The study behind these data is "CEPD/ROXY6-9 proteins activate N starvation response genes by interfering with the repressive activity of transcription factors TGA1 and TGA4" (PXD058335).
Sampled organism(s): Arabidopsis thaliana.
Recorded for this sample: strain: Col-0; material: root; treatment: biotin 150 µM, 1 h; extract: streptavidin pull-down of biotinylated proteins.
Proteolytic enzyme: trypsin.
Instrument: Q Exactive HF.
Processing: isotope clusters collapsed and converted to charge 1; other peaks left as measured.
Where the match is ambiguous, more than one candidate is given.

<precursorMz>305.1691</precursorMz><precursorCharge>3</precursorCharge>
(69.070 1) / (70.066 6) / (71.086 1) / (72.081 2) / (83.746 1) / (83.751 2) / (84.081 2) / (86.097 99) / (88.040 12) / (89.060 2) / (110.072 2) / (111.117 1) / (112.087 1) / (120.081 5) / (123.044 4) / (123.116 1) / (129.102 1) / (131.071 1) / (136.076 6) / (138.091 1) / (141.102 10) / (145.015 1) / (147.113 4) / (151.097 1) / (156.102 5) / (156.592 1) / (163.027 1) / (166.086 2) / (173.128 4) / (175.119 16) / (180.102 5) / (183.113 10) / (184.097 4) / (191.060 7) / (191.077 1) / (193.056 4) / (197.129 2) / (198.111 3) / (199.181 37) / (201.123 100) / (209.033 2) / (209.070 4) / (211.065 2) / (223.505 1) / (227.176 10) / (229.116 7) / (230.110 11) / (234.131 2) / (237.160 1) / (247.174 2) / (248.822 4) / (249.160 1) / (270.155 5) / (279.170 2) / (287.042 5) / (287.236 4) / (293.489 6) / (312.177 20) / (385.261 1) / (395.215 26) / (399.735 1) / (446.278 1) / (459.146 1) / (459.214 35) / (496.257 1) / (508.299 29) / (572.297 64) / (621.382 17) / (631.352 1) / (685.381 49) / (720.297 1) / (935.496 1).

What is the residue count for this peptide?
Number of residues: 7.

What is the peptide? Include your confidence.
{"DLLLM(ox)HR": "99%"}

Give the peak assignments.
201.123 (a2); 86.097 (L/I immonium); 572.297 (y4); 685.381 (y5); 199.181 (internal LL-CO); 459.214 (y3); 508.299 (y4-CH4SO); 395.215 (y3-CH4SO); 312.177 (y2); 621.382 (y5-CH4SO); 175.119 (y1); 88.040 (a1); 230.110 (y3^2+); 227.176 (internal LL); 229.116 (b2); 198.111 (y3-CH4SO^2+); 110.072 (H immonium); 399.735 (y6^2+); 112.087 (R-NH3 immonium); 156.592 (y2^2+)